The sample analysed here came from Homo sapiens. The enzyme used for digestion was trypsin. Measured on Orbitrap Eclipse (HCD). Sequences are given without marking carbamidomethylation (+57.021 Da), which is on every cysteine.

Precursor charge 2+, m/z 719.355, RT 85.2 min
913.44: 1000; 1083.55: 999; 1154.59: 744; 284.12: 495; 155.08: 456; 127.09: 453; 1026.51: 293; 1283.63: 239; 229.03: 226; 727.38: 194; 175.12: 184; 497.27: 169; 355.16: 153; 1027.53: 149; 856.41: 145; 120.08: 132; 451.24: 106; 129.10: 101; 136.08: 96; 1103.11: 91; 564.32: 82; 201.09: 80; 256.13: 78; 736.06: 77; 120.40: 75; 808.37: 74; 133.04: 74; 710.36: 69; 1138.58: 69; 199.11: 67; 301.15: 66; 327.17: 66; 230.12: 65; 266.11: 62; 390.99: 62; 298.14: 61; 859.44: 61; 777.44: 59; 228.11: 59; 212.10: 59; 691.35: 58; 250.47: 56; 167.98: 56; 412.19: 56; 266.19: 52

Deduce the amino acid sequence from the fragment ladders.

The precursor sits at m/z 719.355 with charge 2+, so the neutral mass is 1436.695 Da.

y series, C-terminal residue first, counted from water plus a proton (19.018):
y1 175.12: +156.10 = R
y3 451.24: +276.12 = a gap consistent with E + F
y4 564.32: +113.08 = L/I
y5 727.38: +163.06 = Y
y6 856.41: +129.03 = E
y7 913.44: +57.03 = G
y9 1083.55: +170.11 = a gap consistent with A + V, or G + L/I
y10 1154.59: +71.04 = A
y11 1283.63: +129.04 = E
The whole peptide (MH+) lies 154.07 above the last y ion, matching a gap consistent with G + P

b series from the N-terminal end, starting value H+ (1.007):
b2 155.08: +154.07 = a gap consistent with G + P
b3 284.12: +129.04 = E
b4 355.16: +71.04 = A
b5 412.19: +57.03 = G

From b 412.19, y 913.44 and the neutral mass: 113.08 = L/I

So far the sequence reads <154.07>EAGLGEYL<276.12>R, with masses in place of the unread parts. Any L could be I.

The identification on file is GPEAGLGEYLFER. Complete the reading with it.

- GP: calculated 154.074, observed 154.07
- FE: calculated 276.111, observed 276.12
The whole peptide comes to 1436.694 Da, against 1436.695 measured.

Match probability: 99%
Assigned peaks:
913.44: y7
1083.55: y9
1154.59: y10
284.12: b3
155.08: b2
127.09: a2
1283.63: y11
727.38: y5
175.12: y1
355.16: b4
856.41: y6
120.08: imm F
451.24: y3
136.08: imm Y
564.32: y4
201.09: internal EA
256.13: a3
710.36: prec-H2O^2
266.11: b3-H2O
298.14: internal PEA
412.19: b5